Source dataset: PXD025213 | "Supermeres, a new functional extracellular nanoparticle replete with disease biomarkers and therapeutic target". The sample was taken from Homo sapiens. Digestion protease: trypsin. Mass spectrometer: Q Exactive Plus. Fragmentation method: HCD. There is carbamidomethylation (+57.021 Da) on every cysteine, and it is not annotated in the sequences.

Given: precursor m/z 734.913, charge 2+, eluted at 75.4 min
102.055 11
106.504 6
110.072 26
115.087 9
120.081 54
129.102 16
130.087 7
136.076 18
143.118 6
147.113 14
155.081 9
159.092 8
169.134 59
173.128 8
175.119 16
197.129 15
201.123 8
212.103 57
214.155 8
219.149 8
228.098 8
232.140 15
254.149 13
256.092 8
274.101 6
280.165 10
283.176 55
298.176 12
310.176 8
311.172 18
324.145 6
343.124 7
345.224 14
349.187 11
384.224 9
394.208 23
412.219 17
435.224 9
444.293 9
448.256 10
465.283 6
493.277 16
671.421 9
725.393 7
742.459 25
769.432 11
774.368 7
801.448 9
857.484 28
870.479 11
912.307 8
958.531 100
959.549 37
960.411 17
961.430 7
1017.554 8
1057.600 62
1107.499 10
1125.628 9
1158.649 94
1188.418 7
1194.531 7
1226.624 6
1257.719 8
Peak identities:
y1+ +R: 175.119
y2+ +G: 232.140
y3+ +L: 345.224
y4+ +V: 444.293
y6+ +NL: 671.421
y7+ +A: 742.459
y8+ +D: 857.484
y9+ +T: 958.531
y10+ +V: 1057.600
y11+ +T: 1158.649
y12+ +V: 1257.719
b3+ +GGP: 212.103
b4+ +V: 311.172
b5+ +T: 412.219
b5-H2O+: 394.208
b6-H2O+: 493.277
a4+: 283.176
a5+: 384.224
int GP: 155.081
int PV-CO: 169.134
int VT-CO: 173.128
int PV: 197.129
int VT: 201.123
int GPV: 254.149
int PVT-H2O: 280.165
int PVT: 298.176
Best hit: GGPVTVTDANLVLGR
Assignment confidence: firm
Molecular formula: C63H109N19O21; Calculated mass: 1467.8045 Da; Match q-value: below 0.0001; Protein: 5-oxoprolinase (OPLAH, O14841); Position in protein: 386-400; Neutral mass: 1467.811 Da; Residues the ladder does not order: G1-P3, N10-L11